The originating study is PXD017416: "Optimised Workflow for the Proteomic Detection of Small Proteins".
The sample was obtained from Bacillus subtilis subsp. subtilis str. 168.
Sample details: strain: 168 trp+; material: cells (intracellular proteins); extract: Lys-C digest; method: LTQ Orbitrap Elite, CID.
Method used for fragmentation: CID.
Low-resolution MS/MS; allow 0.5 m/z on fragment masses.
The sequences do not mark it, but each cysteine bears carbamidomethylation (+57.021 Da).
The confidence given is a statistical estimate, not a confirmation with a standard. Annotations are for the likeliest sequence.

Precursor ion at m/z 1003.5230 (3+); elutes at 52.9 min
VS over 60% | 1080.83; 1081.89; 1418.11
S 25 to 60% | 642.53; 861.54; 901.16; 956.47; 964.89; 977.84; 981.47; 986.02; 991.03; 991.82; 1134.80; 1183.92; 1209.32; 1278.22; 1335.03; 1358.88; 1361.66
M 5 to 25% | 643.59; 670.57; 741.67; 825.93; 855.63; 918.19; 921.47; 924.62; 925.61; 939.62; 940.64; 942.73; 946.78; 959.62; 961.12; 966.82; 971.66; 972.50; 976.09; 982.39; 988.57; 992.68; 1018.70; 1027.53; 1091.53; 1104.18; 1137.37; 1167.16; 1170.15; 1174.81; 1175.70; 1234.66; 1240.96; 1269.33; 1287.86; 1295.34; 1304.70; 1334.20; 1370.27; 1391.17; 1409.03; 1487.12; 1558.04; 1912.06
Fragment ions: 642.53 [y5], 643.59 [y5 13C], 670.57 [b6], 741.67 [y6], 855.63 [y7], 861.54 [y15++], 901.16 [b17++], 918.19 [y16++], 939.62 [b9-NH3], 966.82 [y8-NH3], 991.82 [y17++], 1027.53 [b10 or y18++], 1080.83 [y9], 1091.53 [y19++], 1134.80 [y20++ or b21++], 1170.15 [y21++], 1174.81 [b11], 1175.70 [b11 13C], 1183.92 [b22++], 1240.96 [b23++], 1287.86 [b12], 1304.70 [b24++], 1358.88 [b13], 1361.66 [b25++], 1391.17 [y25++], 1409.03 [b26-H2O++], 1418.11 [b26++], 1558.04 [b15]
Plausible peptides:
* NNILSQASQAM[Oxidation]LAQAN[Deamidated]QQPQNVLQLLR (0.35)
* NNILSQASQAM[Oxidation]LAQANQ[Deamidated]QPQNVLQLLR (0.25)
* NNILSQASQAM[Oxidation]LAQANQQ[Deamidated]PQNVLQLLR (0.20)
* NNILSQASQAM[Oxidation]LAQ[Deamidated]ANQQPQNVLQLLR (0.10)
The doubt is over which residue is modified.
Protein match: Flagellin (hag, P02968)
Species: Bacillus subtilis
Precursor neutral mass: 3007.547 Da